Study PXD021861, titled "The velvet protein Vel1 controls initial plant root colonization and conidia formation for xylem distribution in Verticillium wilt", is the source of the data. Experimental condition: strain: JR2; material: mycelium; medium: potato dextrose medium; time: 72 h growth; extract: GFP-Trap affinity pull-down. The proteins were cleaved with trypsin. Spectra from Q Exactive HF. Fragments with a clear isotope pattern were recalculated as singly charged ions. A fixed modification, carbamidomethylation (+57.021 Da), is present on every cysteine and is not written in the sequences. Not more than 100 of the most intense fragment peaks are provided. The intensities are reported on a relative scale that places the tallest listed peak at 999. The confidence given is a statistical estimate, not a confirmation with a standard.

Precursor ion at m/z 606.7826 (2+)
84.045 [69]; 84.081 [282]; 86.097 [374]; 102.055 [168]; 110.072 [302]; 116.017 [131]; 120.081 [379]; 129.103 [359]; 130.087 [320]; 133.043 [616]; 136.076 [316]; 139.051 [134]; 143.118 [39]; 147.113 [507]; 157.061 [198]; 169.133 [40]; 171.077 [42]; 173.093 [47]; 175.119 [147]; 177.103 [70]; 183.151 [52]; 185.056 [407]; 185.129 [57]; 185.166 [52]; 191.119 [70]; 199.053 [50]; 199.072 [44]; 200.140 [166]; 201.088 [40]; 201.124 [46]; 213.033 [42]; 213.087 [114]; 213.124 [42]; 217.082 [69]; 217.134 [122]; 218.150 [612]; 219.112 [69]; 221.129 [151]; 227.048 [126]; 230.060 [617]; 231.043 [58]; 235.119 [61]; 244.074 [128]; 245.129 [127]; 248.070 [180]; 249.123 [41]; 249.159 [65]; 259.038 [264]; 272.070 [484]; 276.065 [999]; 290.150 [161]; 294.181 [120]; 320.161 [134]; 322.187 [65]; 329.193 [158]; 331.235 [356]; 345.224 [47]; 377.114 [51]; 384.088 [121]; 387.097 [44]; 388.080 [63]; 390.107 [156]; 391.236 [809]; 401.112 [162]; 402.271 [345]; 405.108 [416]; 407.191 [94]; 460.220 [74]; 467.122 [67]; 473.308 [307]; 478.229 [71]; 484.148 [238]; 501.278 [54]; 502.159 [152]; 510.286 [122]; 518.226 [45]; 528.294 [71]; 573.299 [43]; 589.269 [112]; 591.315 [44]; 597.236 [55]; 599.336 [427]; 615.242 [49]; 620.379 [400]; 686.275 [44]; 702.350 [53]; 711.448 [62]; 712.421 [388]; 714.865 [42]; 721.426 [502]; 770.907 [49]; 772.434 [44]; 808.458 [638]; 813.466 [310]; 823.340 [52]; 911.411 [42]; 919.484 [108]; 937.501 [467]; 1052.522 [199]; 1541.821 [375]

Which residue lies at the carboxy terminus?
Lysine [K].

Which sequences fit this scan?
CDESTFAALAK - 0.99

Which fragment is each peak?
Imm-E-H2O = 84.045, Imm-K-NH3 = 84.081, Imm-L/I = 86.097, Imm-E = 102.055, Imm-F = 120.081, y1-H2O = 129.103, y1-NH3 = 130.087, a1 = 133.043, y1 = 147.113, int(AL) = 185.129, int(FA-CO) = 191.119, int(ES-H2O) = 199.072, y2-H2O = 200.140, y2-NH3 = 201.124, int(ES) = 217.082, y2 = 218.150, int(FA) = 219.112, int(TF-CO) = 221.129, a2 = 248.070, int(TF) = 249.123, b2 = 276.065, int(FAA) = 290.150, int(TFA) = 320.161, y3 = 331.235, a3 = 377.114, b3-H2O = 387.097, y4 = 402.271, b3 = 405.108, int(STFA) = 407.191, y5 = 473.308, y6 = 620.379, y7 = 721.426, y8 = 808.458, y9-H2O = 919.484, y9 = 937.501, y10 = 1052.522